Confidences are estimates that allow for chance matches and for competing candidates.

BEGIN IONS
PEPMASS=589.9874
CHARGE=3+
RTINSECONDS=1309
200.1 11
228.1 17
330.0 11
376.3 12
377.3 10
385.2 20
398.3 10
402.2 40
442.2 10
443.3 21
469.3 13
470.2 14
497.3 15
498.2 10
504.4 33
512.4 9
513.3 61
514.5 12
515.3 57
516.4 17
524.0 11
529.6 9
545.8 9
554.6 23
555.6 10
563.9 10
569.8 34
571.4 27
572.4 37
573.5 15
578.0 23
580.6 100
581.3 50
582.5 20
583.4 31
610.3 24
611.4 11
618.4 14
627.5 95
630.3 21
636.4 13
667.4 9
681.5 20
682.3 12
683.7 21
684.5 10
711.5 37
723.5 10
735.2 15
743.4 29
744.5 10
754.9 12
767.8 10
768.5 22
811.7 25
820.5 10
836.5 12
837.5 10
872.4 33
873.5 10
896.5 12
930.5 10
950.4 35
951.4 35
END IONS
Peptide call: [Carbamidomethyl]-GRNPQTGKEIDIPASK
Posterior probability: 0.35
Neutral mass: 1766.940 Da
Interpreted peaks: b11++ = 627.5 | b9++ = 513.3 | y5 = 515.3 | y4 = 402.2 | b6 = 711.5 | b10++ = 569.8 | b9-H2O++ = 504.4 | y8 = 872.4 | y7 = 743.4 | b15++ = 811.7 | b5 = 610.3 | y6 = 630.3 | y5 isotope = 516.4 | y5-H2O = 497.3 | b11-H2O++ = 618.4 | b8 = 896.5 | b5 isotope = 611.4 | y8 isotope = 873.5 | b13-H2O++ = 723.5 | b14++ = 767.8 | y7 isotope = 744.5 | y10++ = 529.6

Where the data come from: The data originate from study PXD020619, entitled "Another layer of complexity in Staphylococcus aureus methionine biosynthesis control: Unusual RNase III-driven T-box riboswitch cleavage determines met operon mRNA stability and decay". The sample under study is from Staphylococcus aureus subsp. aureus str. Newman. Sample conditions: strain: Newman; material: cells; medium: chemically defined medium without methionine; treatment: methionine addition after methionine deprivation; dose: 10 mM methionine; time: 240 min after methionine addition; method: Orbitrap Elite, label-free. Protease: trypsin. Precursor fragmentation: CID. Expect fragment mass errors of up to 0.5 m/z.